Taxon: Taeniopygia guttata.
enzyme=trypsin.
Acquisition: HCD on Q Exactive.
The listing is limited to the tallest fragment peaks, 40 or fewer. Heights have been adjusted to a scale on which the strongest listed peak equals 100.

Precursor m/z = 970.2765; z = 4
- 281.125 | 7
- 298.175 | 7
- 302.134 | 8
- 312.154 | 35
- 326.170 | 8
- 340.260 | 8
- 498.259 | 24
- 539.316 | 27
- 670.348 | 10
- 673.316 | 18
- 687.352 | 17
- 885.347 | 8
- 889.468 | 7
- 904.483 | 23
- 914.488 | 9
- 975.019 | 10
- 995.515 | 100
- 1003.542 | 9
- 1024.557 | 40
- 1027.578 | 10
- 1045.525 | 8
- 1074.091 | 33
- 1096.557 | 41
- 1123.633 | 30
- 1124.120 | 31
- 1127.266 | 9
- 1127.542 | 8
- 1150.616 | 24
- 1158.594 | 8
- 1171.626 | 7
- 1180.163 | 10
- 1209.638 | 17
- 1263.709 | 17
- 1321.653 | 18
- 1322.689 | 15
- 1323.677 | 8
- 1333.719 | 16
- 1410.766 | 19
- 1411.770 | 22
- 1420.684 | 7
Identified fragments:
670.348	y6
995.515	y9 +PEV
498.259	y9 2+
1096.557	y10 +T
1209.638	y11 +L
975.019	y18 2+
1024.557	y19 2+ +V
1074.091	y20 2+ +V
1123.633	y21 2+ +V
1180.163	y22 2+ +L
1333.719	y24 2+ +C[Carbamidomethyl]F
312.154	b3 +VDP
673.316	b6 +VN[Deamidated]F
914.488	b8 +KL
1027.578	b9 +L
298.175	int(PSL)
326.170	int(PEV)
Candidate: VDPVN[Deamidated]FKLLGQC[Carbamidomethyl]FLVVVATRNPSLLTPEVHASLDK (prob. 0.80)